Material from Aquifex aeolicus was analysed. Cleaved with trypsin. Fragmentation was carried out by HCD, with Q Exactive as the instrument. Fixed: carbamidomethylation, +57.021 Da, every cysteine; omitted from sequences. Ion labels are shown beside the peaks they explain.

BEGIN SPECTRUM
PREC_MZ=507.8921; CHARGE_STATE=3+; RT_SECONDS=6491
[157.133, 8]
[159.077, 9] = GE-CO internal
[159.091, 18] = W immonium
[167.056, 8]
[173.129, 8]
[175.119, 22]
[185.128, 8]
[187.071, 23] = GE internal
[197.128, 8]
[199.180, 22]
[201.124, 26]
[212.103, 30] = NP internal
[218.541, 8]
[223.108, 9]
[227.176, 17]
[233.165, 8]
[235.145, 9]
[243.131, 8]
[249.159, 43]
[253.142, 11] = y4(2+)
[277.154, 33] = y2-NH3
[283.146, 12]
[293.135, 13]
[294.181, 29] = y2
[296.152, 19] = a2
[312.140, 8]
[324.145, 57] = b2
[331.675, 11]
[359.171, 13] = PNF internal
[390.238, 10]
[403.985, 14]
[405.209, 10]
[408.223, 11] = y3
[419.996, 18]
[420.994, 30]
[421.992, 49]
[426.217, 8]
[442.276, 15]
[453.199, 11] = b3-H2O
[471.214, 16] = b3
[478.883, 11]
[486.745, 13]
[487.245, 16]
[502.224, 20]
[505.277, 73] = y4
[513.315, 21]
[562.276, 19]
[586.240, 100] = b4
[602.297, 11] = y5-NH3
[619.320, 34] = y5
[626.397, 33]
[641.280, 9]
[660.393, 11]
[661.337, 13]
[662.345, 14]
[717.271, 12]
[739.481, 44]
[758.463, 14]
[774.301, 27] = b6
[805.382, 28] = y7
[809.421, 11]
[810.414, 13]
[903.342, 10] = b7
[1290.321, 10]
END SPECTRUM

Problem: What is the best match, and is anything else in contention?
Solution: HWFDMGENPNFK (confident)

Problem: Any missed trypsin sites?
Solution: Missed cleavages: none.

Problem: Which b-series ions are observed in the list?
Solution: b2, b3, b4, b6 and b7.

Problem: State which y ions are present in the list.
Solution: y2, y3, y4, y5 and y7.

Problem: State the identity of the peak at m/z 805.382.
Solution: At m/z 805.382: y7, corresponding to the last 7 residues (GENPNFK), charge 1+.